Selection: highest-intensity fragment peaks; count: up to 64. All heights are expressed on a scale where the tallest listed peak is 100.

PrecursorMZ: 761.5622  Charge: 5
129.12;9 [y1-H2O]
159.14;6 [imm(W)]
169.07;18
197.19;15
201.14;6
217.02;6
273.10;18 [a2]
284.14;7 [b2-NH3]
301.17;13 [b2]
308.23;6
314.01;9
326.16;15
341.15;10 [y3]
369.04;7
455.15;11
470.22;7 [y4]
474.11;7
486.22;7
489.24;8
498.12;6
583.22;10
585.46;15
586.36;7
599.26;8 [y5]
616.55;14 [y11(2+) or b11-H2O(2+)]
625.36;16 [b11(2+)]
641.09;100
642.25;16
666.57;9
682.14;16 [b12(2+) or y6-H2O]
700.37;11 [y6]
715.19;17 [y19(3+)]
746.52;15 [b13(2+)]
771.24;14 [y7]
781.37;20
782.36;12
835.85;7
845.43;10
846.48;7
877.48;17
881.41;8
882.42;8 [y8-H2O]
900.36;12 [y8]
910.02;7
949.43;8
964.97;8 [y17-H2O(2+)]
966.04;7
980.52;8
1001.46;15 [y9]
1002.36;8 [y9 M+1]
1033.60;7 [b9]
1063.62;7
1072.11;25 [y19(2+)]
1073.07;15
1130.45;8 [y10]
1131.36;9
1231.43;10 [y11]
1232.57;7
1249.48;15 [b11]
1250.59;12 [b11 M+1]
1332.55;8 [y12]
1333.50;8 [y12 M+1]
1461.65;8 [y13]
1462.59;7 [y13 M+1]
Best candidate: NWGSIKEAFSEIEAVPVEEQVETTETEATEEHGK - 99%
Chemical formula: C164H251N41O63
Precursor mass error: +1.3 ppm
Precursor neutral mass: 3802.775 Da

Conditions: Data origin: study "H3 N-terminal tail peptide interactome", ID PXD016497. Sample from Xenopus laevis. Sample details: material: egg extract; extract: biotinylated H3.3 N-terminal tail peptide pull-down, streptavidin beads. Peptides were produced with trypsin as the protease. Instrument and fragmentation method: Orbitrap Fusion, HCD. Expect fragment mass errors of up to 0.5 m/z.